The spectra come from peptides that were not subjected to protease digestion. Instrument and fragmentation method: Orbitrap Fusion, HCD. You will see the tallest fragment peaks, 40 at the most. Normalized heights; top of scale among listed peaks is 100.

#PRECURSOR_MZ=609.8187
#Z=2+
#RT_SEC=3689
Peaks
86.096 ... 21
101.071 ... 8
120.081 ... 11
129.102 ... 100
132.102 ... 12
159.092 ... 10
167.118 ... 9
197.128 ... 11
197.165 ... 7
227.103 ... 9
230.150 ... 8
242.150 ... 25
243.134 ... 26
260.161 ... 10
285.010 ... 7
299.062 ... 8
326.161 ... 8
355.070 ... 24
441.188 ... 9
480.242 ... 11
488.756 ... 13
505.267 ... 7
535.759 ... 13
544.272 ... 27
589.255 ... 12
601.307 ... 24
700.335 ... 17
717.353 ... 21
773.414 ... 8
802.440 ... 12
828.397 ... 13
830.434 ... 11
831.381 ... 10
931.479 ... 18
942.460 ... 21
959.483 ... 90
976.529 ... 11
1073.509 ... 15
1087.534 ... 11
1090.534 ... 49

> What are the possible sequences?
KMWRDLEQL
Assignment confidence: 90%
Alternatives: KWMRDLEQL, 5%
These differ by one swap of neighbours.

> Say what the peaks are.
mz,ion
132.102,y1
260.161,y2
773.414,y6
1090.534,y8
717.353,b5
830.434,b6
959.483,b7
480.242,b7(2+)
1087.534,b8
544.272,b8(2+)
242.150,y2-H2O
243.134,y2-NH3
1073.509,y8-NH3
535.759,b8-NH3(2+)
802.440,a6
931.479,a7
601.307,parent-NH3(2+)
589.255,internal-MWRD
86.096,Imm-L/I
101.071,Imm-Q
159.092,Imm-W

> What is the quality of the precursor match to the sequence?
Calc. m/z 609.8186, error +0.1 ppm.